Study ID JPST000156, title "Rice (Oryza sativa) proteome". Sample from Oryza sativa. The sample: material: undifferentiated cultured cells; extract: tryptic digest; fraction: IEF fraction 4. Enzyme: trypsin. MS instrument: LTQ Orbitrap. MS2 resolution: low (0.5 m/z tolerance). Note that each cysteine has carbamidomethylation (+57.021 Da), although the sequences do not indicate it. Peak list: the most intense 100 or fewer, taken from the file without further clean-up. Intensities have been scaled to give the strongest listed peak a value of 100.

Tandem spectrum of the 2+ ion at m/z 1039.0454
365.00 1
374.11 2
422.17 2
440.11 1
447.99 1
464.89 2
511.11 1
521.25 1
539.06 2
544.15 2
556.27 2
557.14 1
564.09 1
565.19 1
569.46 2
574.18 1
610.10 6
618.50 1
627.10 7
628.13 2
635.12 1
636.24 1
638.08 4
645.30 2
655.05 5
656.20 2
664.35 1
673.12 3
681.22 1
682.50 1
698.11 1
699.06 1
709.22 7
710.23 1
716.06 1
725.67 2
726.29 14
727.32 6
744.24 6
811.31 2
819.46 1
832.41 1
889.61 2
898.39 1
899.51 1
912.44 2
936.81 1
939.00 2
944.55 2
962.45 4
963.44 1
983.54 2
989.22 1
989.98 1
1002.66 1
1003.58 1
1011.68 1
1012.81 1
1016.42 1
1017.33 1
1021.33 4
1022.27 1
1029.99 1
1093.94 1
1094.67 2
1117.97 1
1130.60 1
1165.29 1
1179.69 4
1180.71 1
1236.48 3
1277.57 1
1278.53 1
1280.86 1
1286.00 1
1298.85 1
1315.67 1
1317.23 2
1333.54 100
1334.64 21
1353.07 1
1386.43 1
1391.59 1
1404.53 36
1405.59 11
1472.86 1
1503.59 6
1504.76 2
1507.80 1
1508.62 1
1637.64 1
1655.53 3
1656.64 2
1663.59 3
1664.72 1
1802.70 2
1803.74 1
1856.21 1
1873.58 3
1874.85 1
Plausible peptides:
- VTVNCVAPGPVATELFFAGK	99%
PTMs: only the fixed ones
Chemical formula: C95H149N23O27S
Error: +2.3 ppm
Matched intensity: 67%
Bond coverage: 10 of 19
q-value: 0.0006
Observed mass: 2076.076 Da
Ion assignments: 983.54 is y9; 1179.69 is y11; 1236.48 is y12; 1333.54 is y13; 1404.53 is y14; 1503.59 is y15; 1663.59 is y16; 673.12 is b6; 744.24 is b7; 1655.53 is b16; 1802.70 is b17; 1873.58 is b18; 556.27 is b5-H2O; 655.05 is b6-H2O; 726.29 is b7-H2O; 645.30 is a6; 1180.71 is y11 isotope; 1334.64 is y13 isotope; 1405.59 is y14 isotope; 1504.76 is y15 isotope; 1656.64 is b16 isotope; 1664.72 is y16 isotope; 1803.74 is b17 isotope